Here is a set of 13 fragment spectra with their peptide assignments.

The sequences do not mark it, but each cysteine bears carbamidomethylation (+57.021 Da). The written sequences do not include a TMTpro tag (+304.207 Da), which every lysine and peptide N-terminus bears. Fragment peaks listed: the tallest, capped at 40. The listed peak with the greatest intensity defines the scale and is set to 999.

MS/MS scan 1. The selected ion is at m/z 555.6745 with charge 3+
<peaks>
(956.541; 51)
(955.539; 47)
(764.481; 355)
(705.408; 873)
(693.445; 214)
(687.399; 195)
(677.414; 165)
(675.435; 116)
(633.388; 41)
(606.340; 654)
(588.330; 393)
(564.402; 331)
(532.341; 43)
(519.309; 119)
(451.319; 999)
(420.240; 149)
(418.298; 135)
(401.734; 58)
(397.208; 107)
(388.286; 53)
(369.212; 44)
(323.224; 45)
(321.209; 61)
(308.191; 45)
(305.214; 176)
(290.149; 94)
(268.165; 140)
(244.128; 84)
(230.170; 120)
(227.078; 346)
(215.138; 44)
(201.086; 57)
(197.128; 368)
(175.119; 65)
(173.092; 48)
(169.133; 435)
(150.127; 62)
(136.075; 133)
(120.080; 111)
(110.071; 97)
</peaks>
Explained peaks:
internal VP-CO	169.133
internal AE-CO	173.092
internal VP	197.128
internal AE	201.086
internal PVA	268.165
intact tag	305.214
internal PVAE	397.208
b1	420.240
y1	451.319
b2	519.309
y2	564.402
b3-H2O	588.330
b3	606.340
y3-H2O	675.435
a4	677.414
b4-H2O	687.399
y3	693.445
b4	705.408
y4	764.481
Call: DVSVPVAEIK [secure]
Mods: only the fixed ones | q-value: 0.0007 | Organism: Rattus norvegicus

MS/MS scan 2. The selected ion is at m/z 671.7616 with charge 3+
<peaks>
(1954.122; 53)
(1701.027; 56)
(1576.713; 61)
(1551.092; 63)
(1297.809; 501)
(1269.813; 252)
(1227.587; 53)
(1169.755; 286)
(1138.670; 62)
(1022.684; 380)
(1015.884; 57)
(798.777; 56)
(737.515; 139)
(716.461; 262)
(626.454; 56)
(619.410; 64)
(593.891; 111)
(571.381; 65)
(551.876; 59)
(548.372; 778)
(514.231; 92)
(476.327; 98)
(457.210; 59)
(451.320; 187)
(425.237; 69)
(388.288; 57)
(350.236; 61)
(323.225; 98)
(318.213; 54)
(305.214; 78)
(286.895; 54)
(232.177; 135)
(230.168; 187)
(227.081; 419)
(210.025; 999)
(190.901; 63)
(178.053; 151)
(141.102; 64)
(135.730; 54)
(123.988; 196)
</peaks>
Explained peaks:
intact tag	305.214
y1	451.320
b3(2+)	476.327
y2	548.372
y3	619.410
y4	716.461
b1	737.515
b4	1022.684
b5	1169.755
a6	1269.813
b6	1297.809
Call: KLTAFQPAPK [secure]
Mods: only the fixed ones | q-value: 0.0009 | Organism: Rattus norvegicus

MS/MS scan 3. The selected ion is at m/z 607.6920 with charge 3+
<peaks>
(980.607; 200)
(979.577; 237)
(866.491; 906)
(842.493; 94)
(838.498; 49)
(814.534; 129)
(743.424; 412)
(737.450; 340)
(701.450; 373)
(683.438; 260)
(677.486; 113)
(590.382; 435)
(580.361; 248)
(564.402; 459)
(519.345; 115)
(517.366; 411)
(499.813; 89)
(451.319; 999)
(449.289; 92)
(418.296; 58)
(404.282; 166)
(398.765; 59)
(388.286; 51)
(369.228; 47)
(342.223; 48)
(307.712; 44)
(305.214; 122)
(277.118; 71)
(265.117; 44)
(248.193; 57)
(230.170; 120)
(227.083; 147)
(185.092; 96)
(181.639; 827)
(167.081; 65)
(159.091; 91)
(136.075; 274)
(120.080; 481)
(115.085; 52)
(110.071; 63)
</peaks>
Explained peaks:
Imm-F	120.080
Imm-Y	136.075
internal FE	277.118
intact tag	305.214
b1	418.296
y1	451.319
b2	519.345
y2	580.361
b3	590.382
b4	737.450
y3	743.424
a5	838.498
y4	842.493
b5	866.491
b6	979.577
Call: LTAFELVYEK [secure]
Mods: only the fixed ones | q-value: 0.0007

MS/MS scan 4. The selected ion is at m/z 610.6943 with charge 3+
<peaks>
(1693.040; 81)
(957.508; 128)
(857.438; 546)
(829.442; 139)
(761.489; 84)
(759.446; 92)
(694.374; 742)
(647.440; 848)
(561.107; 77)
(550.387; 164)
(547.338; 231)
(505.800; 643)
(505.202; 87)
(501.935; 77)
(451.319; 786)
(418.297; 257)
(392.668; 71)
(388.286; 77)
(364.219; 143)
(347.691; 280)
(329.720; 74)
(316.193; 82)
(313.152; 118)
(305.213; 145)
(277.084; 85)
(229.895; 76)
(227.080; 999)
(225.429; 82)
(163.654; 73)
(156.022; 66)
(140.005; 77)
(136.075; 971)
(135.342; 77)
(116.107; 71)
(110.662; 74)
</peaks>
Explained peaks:
Imm-Y	136.075
internal EM[Oxidation]	277.084
intact tag	305.213
b1	418.297
y1	451.319
b2	547.338
y2	550.387
y3	647.440
b3	694.374
y4	761.489
a4	829.442
b4	857.438
Call: LEM[Oxidation]YVLNPVK [secure]
Mods: oxidation on M3 | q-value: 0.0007 | Organism: Rattus norvegicus

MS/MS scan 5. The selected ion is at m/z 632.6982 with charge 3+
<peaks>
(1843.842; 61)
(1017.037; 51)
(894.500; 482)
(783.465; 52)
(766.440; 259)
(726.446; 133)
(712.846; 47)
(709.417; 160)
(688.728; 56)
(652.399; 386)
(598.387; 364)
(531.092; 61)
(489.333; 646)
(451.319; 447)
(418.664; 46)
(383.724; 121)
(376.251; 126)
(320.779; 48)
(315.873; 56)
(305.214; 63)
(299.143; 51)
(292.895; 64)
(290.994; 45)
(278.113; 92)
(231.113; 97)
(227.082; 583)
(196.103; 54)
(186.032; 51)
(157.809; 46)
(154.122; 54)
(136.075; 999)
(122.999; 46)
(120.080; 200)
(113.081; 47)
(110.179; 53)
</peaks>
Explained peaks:
Imm-F	120.080
Imm-Y	136.075
internal YN	278.113
intact tag	305.214
b1	376.251
y1	451.319
b2	489.333
y2	598.387
b3	652.399
y3-NH3	709.417
y3	726.446
b4	766.440
b5	894.500
Call: ALYNQYLQFK [secure]
Mods: only the fixed ones | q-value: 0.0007 | Organism: Rattus norvegicus

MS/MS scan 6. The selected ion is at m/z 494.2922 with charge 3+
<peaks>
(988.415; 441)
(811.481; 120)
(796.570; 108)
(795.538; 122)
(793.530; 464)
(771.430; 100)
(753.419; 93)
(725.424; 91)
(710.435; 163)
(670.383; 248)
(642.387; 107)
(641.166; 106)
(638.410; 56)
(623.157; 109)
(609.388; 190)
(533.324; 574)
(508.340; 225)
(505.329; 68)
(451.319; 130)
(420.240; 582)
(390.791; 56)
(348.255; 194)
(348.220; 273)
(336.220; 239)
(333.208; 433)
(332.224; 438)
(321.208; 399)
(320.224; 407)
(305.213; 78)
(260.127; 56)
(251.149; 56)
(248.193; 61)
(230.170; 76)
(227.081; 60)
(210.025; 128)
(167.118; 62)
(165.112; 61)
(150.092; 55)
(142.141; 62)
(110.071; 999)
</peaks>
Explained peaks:
Imm-H	110.071
internal IH	251.149
intact tag	305.213
b1	420.240
y1	451.319
a2	505.329
y2	508.340
b2	533.324
y3	609.388
a3	642.387
b3	670.383
y4	710.435
b4-H2O	753.419
b4	771.430
y5	811.481
Call: DIHTTTGK [secure]
Mods: only the fixed ones | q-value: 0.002

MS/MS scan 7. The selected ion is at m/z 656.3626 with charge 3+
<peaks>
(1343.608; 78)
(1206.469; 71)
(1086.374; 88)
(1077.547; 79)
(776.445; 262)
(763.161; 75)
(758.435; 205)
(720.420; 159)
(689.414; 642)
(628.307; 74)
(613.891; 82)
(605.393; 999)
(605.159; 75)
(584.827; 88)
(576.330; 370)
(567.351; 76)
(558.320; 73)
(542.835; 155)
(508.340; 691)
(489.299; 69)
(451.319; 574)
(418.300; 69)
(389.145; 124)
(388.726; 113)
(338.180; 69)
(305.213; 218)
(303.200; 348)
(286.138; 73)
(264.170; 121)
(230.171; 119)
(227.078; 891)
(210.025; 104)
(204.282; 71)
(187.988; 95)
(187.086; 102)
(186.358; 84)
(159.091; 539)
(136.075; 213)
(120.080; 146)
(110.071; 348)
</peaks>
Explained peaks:
Imm-W	159.091
internal DGL	286.138
y3(2+)	303.200
intact tag	305.213
internal SWD	389.145
y1	451.319
b2	489.299
y2	508.340
b3-H2O	558.320
b3	576.330
y3	605.393
b4	689.414
y4	720.420
b5-H2O	758.435
b5	776.445
b7	1077.547
Call: PSSISWDGLDPGK [probable]
Mods: only the fixed ones

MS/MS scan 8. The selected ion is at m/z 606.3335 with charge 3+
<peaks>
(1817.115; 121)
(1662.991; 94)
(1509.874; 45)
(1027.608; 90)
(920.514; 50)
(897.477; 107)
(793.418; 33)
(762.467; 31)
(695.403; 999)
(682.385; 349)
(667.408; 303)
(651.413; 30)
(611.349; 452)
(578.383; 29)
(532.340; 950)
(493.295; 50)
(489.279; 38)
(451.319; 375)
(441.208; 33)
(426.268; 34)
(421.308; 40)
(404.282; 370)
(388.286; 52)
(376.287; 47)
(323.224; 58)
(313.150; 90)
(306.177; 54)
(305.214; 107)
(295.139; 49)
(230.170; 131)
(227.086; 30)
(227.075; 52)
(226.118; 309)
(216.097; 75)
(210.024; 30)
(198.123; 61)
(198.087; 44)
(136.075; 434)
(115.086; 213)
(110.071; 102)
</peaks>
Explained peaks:
Imm-Y	136.075
internal QS-H2O	198.087
internal PQ-CO	198.123
internal QS	216.097
internal PQ	226.118
internal PQS-H2O	295.139
intact tag	305.214
y2(2+)	306.177
internal PQS	313.150
a1	376.287
b1	404.282
internal PQSQ	441.208
y1	451.319
b2	532.340
y2	611.349
a3	667.408
y3	682.385
b3	695.403
y4-NH3	793.418
y5	897.477
b5	920.514
Call: VQYPQSQACK [secure]
Mods: only the fixed ones | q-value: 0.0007

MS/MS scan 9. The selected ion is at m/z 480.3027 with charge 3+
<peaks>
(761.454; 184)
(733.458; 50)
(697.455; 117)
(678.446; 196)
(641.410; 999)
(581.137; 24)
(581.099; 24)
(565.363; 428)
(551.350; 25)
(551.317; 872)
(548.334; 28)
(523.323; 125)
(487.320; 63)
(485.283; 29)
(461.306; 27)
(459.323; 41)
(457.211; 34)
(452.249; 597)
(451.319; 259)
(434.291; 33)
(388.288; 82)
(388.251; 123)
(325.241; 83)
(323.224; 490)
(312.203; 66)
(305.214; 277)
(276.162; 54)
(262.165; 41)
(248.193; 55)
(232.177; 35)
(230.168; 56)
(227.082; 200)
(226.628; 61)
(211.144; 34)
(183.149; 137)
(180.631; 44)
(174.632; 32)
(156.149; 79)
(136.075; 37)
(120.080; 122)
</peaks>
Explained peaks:
internal PL-CO	183.149
internal PL	211.144
intact tag	305.214
y1-NH3	434.291
y1	451.319
b1	452.249
b2-CH4SO	487.320
a2	523.323
y2-NH3	548.334
b2	551.317
y2	565.363
y3	678.446
b4-CH4SO	697.455
a4	733.458
b4	761.454
Call: M[Oxidation]VPLLNK [secure]
Mods: oxidation on M1 | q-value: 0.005 | Organism: Rattus norvegicus

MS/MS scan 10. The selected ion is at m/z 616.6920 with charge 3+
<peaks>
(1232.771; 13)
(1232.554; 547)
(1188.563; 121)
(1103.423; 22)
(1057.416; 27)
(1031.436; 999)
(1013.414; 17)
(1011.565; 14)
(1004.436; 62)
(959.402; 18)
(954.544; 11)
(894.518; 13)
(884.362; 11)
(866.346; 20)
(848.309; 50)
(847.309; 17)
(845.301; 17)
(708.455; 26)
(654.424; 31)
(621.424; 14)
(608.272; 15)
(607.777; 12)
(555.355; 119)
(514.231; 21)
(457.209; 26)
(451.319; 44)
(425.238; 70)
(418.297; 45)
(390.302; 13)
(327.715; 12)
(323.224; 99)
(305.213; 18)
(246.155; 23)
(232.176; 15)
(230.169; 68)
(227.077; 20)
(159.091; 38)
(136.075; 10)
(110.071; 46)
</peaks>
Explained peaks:
Imm-H	110.071
Imm-W	159.091
intact tag	305.213
b3(2+)	327.715
a1	390.302
b1	418.297
y1	451.319
b2	555.355
y3	621.424
b3	654.424
y4	708.455
y6	894.518
b5	954.544
b6	1011.565
Call: IHVWNGESGIK [secure]
Mods: only the fixed ones | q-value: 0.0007

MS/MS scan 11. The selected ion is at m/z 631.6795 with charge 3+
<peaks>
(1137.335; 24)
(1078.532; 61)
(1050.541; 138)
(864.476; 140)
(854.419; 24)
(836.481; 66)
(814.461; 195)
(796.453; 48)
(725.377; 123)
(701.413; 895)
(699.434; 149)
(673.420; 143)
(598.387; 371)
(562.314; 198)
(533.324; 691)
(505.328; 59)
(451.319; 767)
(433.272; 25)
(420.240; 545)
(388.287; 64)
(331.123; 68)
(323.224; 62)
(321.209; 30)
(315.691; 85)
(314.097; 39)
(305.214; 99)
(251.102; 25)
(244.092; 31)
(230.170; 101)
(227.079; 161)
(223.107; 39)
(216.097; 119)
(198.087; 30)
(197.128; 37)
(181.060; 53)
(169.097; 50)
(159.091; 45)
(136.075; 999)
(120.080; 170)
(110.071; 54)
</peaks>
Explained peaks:
Imm-F	120.080
Imm-Y	136.075
internal PA	169.097
internal SQ-H2O	198.087
internal SQ	216.097
internal YS-CO	223.107
internal QD	244.092
internal YS	251.102
intact tag	305.214
internal SQD	331.123
b1	420.240
y1	451.319
a2	505.328
b2	533.324
y2	598.387
a4	673.420
y3	699.434
b4	701.413
y4-H2O	796.453
y4	814.461
a5	836.481
b5	864.476
Call: DIPAYSQDTFK [secure]
Mods: only the fixed ones | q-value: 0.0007 | Organism: Rattus norvegicus

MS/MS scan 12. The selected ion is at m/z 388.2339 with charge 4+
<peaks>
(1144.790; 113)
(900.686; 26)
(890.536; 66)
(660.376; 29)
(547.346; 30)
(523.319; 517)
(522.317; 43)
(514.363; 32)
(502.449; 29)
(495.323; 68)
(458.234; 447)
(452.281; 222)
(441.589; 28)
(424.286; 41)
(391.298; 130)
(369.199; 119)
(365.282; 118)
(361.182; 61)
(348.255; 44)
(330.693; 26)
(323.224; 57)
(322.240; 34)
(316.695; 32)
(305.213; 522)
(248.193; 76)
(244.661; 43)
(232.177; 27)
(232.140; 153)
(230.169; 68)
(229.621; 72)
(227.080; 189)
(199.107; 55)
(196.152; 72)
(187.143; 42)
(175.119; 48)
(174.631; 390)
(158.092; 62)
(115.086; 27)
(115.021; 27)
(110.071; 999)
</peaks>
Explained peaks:
Imm-H	110.071
y1-NH3	158.092
y1	175.119
y4(2+)	229.621
y2	232.140
intact tag	305.213
b3(2+)	330.693
y3	361.182
a1	424.286
b1	452.281
y4	458.234
a2	495.323
b2	523.319
b3	660.376
y5	890.536
Call: FAHKPEGR [secure]
Mods: only the fixed ones | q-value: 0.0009 | Organism: Rattus norvegicus

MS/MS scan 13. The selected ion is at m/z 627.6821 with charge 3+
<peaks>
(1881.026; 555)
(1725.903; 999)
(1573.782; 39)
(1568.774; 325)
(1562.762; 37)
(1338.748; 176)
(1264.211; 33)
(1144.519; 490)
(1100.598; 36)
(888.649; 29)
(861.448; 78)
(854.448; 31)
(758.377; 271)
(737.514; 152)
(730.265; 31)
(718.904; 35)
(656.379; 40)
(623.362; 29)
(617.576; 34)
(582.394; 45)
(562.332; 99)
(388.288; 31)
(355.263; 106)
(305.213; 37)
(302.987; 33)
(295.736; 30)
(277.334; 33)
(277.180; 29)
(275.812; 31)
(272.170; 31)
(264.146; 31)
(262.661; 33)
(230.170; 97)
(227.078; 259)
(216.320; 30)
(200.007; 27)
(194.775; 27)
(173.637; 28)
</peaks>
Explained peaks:
y2	272.170
intact tag	305.213
b5(2+)	562.332
b1	737.514
y7	758.377
y11	1144.519
b7	1338.748
precursor	1881.026
Call: KPSSDSQPSSPR [probable]
Mods: only the fixed ones | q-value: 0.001 | Organism: Rattus norvegicus

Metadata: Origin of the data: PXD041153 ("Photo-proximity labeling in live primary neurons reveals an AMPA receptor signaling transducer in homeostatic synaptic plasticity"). Origin (species): Rattus norvegicus. Digested with trypsin. Data were collected on Orbitrap Exploris 480. Multiply charged fragments may be listed at their singly charged m/z, since the data were charge-deconvoluted.